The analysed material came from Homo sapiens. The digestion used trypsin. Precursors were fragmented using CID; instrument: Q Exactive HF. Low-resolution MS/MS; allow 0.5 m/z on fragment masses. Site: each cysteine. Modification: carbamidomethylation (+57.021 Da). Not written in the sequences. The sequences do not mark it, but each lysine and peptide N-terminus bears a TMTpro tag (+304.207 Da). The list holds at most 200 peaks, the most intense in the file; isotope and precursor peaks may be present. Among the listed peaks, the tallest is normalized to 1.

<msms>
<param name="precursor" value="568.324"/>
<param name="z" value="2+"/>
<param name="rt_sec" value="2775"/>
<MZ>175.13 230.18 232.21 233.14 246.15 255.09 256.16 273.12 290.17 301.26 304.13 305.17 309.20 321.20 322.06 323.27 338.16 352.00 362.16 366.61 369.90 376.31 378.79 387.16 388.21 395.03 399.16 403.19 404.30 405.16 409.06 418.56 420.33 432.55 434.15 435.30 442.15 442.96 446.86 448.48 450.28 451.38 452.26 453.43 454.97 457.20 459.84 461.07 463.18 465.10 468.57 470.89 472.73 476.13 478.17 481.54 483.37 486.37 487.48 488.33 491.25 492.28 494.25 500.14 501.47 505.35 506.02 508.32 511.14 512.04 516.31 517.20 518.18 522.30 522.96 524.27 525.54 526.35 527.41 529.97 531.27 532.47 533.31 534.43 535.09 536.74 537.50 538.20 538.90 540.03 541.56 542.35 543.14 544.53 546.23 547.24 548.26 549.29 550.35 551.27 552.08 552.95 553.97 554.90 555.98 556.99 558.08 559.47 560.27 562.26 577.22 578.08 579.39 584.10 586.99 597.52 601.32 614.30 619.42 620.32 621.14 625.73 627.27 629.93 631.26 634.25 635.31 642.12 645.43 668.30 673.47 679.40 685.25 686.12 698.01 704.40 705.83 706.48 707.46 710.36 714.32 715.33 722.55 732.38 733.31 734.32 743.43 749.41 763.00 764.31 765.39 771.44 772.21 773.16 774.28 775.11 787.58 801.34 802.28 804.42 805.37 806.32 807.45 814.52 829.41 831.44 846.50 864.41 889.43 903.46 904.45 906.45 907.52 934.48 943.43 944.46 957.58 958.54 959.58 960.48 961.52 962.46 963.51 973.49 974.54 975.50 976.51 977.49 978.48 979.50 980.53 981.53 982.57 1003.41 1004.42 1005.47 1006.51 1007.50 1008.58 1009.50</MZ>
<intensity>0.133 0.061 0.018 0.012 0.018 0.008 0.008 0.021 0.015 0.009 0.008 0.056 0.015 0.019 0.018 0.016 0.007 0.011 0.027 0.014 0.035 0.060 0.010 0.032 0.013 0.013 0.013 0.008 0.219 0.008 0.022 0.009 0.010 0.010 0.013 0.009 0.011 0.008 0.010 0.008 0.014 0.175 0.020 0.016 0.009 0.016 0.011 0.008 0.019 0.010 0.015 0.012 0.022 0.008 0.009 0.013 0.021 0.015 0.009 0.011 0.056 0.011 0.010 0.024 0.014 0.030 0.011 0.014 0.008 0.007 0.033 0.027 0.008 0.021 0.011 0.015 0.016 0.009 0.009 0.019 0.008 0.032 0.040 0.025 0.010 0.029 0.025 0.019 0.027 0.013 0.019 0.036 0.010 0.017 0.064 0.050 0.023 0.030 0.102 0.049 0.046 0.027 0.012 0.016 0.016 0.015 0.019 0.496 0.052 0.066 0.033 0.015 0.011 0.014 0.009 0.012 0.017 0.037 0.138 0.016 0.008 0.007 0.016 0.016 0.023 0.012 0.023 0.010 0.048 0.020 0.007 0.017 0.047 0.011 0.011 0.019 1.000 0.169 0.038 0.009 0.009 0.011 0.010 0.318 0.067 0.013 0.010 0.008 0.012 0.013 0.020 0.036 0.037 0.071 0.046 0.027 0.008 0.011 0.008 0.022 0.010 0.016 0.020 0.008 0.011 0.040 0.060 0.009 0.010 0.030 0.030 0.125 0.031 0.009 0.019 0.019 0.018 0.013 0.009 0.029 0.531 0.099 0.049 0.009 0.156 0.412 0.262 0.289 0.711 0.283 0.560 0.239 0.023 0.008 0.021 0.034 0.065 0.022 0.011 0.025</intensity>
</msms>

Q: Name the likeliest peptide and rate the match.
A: VTNINDR (prob. 98%)

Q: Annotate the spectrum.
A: [(961.52, "b(6)"), (559.47, "prec-H2O^2"), (732.38, "y(6)"), (404.30, "b(1) or y(3)"), (619.42, "b(3)"), (175.13, "y(1)"), (962.46, "b(6) M+1"), (733.31, "y(6) M+1"), (376.31, "a(1)"), (846.50, "b(5)"), (614.30, "y(5)-NH3"), (387.16, "y(3)-NH3"), (505.35, "b(2)"), (631.26, "y(5)"), (273.12, "y(2)-NH3"), (620.32, "b(3) M+1")]

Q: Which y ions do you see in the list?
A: y1, y5 and y6.

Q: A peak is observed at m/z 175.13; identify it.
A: At m/z 175.13: y(1), corresponding to the last residue (R), charge 1+.